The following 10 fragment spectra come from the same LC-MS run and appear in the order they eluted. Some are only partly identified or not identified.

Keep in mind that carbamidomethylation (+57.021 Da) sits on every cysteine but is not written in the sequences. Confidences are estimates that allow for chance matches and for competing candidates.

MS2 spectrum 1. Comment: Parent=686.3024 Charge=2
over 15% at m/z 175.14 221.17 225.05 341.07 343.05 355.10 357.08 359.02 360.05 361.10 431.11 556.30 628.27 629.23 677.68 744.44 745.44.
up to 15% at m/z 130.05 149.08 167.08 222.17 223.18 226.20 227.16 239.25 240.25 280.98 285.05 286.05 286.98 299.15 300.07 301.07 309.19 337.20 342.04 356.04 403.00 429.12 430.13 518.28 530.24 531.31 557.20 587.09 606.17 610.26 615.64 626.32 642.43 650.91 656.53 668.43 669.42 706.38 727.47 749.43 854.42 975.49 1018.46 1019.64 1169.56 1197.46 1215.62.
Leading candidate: AAGHPGDPESQQR with a sodium ion in place of a proton (+21.982 Da) (unlocalised), probability 90%
Explained peaks: 628.27: b7+ | 744.44: y6+ | 431.11: y3+ | 175.14: y1+ | 745.44: y6+ iso1 | 629.23: b7+ iso1 | 1018.46: y9-NH3+ | 309.19: a4+ | 518.28: y4+ | 337.20: b4+ | 1197.46: b12+ | 1169.56: a12+ | 854.42: b9+ | 727.47: y6-NH3+ | 650.91: y12++ | 1019.64: y9-NH3+ iso1 | 610.26: b7-H2O+

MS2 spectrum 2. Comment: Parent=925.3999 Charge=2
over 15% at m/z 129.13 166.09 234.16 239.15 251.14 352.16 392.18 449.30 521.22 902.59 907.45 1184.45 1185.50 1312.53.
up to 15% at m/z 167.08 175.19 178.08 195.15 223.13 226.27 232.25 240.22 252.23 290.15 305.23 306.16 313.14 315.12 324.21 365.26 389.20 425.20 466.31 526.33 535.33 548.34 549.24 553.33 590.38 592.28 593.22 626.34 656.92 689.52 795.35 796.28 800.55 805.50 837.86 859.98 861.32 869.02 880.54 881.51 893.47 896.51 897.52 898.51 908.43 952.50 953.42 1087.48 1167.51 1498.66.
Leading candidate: IHTGEKPYQCDECGR, probability 65% or IHTGEKPYECNECGR, probability 20%
The fragments do not clearly separate these candidates.
Explained peaks (top candidate): 1184.45: y9+ | 251.14: b2+ | 234.16: b2-NH3+ | 521.22: y4+ | 392.18: y3+ | 1185.50: y9+ iso1 | 352.16: b3+ | 1312.53: y10+ | 223.13: a2+ | 175.19: y1+ | 796.28: y6+ | 869.02: y14++ | 859.98: y14-H2O++ | 1167.51: y9-NH3+ | 535.33: y8-H2O++ | 1087.48: y8+ | 1498.66: y12+ | 800.55: y13++ | 232.25: y2+ | 324.21: a3+

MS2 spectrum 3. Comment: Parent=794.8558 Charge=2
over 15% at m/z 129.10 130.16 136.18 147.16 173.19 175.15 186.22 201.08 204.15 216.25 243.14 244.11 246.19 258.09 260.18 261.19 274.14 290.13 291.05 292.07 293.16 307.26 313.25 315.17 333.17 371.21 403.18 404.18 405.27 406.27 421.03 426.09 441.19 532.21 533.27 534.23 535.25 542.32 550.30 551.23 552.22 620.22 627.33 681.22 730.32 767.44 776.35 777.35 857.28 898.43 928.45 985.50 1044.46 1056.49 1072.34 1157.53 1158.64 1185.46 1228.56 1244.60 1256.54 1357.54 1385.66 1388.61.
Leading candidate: unidentified

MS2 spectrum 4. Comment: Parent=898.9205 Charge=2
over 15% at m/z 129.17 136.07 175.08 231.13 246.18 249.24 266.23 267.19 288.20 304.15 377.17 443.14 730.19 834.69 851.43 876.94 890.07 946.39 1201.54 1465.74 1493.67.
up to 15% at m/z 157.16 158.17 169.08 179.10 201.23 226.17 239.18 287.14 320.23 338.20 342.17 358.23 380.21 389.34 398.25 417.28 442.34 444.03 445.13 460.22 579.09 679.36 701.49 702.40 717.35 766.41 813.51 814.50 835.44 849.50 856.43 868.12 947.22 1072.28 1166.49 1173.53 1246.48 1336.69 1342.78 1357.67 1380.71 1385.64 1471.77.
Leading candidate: KHEAIETDIAAYEER with a sodium ion in place of a proton (+21.982 Da) (unlocalised), probability 90%
Explained peaks: 175.08: y1+ | 946.39: b8+ | 304.15: y2+ | 851.43: y7+ | 890.07: precursor-H2O++ | 834.69: y14++ | 1201.54: b11+ | 1493.67: b13+ | 730.19: b6+ | 266.23: b2+ | 136.07: imm. Y | 377.17: b3-H2O+ | 766.41: y13++ | 1385.64: y12-NH3+ | 287.14: y2-NH3+ | 158.17: y1-NH3+ | 947.22: b8+ iso1 | 157.16: y1-H2O+ | 1173.53: a11+

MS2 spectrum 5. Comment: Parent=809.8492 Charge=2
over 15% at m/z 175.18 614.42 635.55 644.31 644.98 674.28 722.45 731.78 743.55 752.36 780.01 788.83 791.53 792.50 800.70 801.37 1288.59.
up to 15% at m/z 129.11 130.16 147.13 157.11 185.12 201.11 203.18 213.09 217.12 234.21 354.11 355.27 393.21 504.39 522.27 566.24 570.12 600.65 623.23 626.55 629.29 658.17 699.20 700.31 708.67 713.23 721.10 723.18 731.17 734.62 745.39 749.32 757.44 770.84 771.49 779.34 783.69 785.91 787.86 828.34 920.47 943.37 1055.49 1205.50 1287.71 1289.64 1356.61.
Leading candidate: not identified

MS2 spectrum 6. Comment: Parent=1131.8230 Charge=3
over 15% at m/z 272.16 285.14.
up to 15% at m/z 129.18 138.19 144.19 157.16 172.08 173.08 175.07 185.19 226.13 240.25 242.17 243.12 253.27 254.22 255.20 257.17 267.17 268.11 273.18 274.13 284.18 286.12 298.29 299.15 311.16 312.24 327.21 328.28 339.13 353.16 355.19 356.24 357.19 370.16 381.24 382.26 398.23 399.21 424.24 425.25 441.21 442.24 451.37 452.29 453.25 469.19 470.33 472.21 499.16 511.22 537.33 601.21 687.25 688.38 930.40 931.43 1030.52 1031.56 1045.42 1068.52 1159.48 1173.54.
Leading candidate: NGILAIEGTGSDVDDDMSGDEKQDNESNVDPR isolated at M+1, probability 85%
Explained peaks: 272.16: y2+ | 285.14: b3+ | 172.08: b2+ | 175.07: y1+ | 452.29: b5-NH3+ | 255.20: y2-NH3+ | 254.22: y2-H2O+ | 398.23: b4+ | 381.24: b4-NH3+ | 257.17: a3+ | 157.16: y1-H2O+ | 687.25: y6+ | 268.11: b3-NH3+ | 1045.42: y9+ | 930.40: y8+ | 453.25: b5-NH3+ iso1

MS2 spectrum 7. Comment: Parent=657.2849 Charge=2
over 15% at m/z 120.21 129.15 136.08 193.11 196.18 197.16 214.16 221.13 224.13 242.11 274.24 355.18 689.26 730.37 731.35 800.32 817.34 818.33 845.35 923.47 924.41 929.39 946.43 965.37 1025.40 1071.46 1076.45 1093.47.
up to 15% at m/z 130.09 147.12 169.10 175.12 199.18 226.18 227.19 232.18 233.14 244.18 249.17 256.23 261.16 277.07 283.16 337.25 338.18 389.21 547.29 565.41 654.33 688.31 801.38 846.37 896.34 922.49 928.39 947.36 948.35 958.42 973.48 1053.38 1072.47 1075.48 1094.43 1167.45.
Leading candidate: no reliable match

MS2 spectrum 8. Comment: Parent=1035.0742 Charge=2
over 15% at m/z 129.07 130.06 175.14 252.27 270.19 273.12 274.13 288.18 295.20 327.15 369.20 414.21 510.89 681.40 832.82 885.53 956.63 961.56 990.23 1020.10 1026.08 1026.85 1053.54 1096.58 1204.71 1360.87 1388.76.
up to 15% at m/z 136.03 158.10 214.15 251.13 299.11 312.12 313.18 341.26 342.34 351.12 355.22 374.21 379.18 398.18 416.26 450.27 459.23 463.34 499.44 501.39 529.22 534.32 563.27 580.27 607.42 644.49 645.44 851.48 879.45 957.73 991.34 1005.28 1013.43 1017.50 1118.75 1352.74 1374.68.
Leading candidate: KISSIQSIVPALEIANAHR plus a sodium ion in place of a proton (+21.982 Da), site not determined, probability 90%
Explained peaks: 175.14: y1+ | 1026.08: precursor-H2O++ | 1096.58: y10-NH3+ | 681.40: y6+ | 1388.76: b13+ | 1053.54: b10+ | 956.63: b9+ | 295.20: y2-NH3+ | 529.22: b5+ | 501.39: a5+ | 312.12: y2+ or b3-NH3+ | 398.18: b4-H2O+ | 214.15: a2+ | 158.10: y1-NH3+ | 416.26: b4+

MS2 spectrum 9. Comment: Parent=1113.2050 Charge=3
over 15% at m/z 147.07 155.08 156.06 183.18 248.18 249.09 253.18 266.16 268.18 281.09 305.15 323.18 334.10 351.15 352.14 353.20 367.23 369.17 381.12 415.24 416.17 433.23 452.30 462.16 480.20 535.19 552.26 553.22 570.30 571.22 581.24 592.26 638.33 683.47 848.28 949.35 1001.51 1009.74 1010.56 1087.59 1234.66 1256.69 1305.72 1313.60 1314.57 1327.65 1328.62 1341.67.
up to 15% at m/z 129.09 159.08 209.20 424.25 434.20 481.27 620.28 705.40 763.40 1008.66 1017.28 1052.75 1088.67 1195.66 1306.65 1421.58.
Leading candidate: VDHQTGPIVWGEPGTNGQHAFYQLIHQGTK with a sodium ion in place of a proton (+21.982 Da) (unlocalised), probability 90%
Explained peaks: 352.14: b3+ | 570.30: y5+ | 480.20: b4+ | 416.17: y4-NH3+ | 305.15: y3+ | 433.23: y4+ | 334.10: b3-H2O+ | 415.24: y4-H2O+ | 1087.59: y9+ | 353.20: b3+ iso1 | 581.24: b5+ | 848.28: b8+ or b23+++ | 552.26: y5-H2O+ | 571.22: y5+ iso1 | 683.47: y6+ | 1341.67: b12+ or y24-H2O++ | 638.33: b6+ | 1234.66: y10+ | 147.07: y1+ | 1305.72: y11+ | 248.18: y2+ | 462.16: b4-H2O+ | 1313.60: a12+ | 434.20: y4+ iso1 | 1421.58: b13-NH3+ | 481.27: b4+ iso1 | 1017.28: b19++ | 1052.75: b20++ | 620.28: b6-H2O+ | 1088.67: y9+ iso1 | 159.08: imm. W | 1306.65: y11+ iso1 | 129.09: y1-H2O+

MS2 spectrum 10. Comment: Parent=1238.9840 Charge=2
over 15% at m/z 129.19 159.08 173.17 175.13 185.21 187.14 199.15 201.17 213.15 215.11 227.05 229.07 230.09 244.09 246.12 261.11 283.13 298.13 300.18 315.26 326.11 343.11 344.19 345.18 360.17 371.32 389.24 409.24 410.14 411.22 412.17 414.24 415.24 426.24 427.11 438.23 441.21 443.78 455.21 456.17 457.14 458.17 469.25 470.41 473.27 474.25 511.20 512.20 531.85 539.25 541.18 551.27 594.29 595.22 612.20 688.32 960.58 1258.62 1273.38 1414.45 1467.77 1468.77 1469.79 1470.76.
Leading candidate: DNLTLWTSDSAGEECDAAEGAEN, carrying a sodium ion in place of a proton (+21.982 Da) at an undetermined site, probability 40%
Explained peaks: 230.09: b2+ | 326.11: b3-NH3+ | 426.24: b4-H2O+ | 343.11: b3+ | 213.15: b2-NH3+ | 539.25: b5-H2O+ | 159.08: imm. W | 595.22: y6-NH3+ | 315.26: a3+ | 412.17: y4+ | 1273.38: y12+ | 594.29: y6-H2O+ | 612.20: y6+ | 1414.45: y14-NH3+ | 541.18: y5+

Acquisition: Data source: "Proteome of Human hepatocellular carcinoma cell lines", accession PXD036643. Derived from Homo sapiens. Proteomic profiling of nine commonly used hepatocellular carcinoma cell lines, with each cell line's digest fractionated by high-pH reversed-phase chromatography into six fractions and analysed by data-dependent LC-MS/MS. The aim is a proteome overview of the cell lines and a spectral library for DIA quantification. The runs here are the six fractions of one replicate of the HCCLM3 cell line. The sample: run type: fraction series; strain: HCCLM3; material: cultured cells; health: hepatocellular carcinoma; medium: DMEM with 10% fetal bovine serum; extract: whole-cell lysate tryptic peptides, high-pH reversed-phase fractionated; fraction: 1. Proteolytic enzyme: trypsin. Acquisition: HCD on Q Exactive HF. Expect fragment mass errors of up to 0.5 m/z.